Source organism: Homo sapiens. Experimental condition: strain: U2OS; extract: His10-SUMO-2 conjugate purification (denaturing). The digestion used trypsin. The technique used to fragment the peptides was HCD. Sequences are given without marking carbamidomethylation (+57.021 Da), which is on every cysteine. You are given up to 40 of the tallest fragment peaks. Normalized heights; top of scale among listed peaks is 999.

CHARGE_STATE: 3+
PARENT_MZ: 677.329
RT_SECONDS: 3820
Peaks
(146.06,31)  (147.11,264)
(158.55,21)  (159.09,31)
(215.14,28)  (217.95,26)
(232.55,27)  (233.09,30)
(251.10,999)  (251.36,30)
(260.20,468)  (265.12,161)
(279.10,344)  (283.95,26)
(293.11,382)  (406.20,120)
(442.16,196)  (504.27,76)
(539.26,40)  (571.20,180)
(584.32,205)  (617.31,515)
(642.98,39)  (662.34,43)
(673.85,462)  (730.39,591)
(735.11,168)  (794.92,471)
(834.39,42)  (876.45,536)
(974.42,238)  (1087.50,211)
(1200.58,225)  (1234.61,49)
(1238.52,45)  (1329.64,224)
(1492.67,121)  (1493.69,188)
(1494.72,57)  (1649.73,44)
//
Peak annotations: {"251.10": "a(2)", "730.39": "y(14)++", "876.45": "y(16)++", "617.31": "y(12)++", "794.92": "y(15)++", "260.20": "y(2)", "673.85": "y(13)++", "293.11": "int(YE)", "279.10": "b(2)", "147.11": "y(1)", "442.16": "b(3)", "571.20": "b(4)", "265.12": "int(YE-CO)", "406.20": "int(YEI)", "504.27": "y(4)", "834.39": "y(8)", "539.26": "y(10)++"}
Candidates, best first:
1. DYYEILGVSRGASDEDLK (prob. 99%)
Modifications: none
Theoretical neutral mass: 2028.9640 Da
Cleavages seen: 10 of 17
Protein match: DnaJ homolog subfamily B member 12 (DNAJB12, Q9NXW2)
Position in protein: 110-127
Protein's organism: Homo sapiens
Order taken from the database: D1-Y2, G7-V8, S9-R10, G11-D14, E15-D16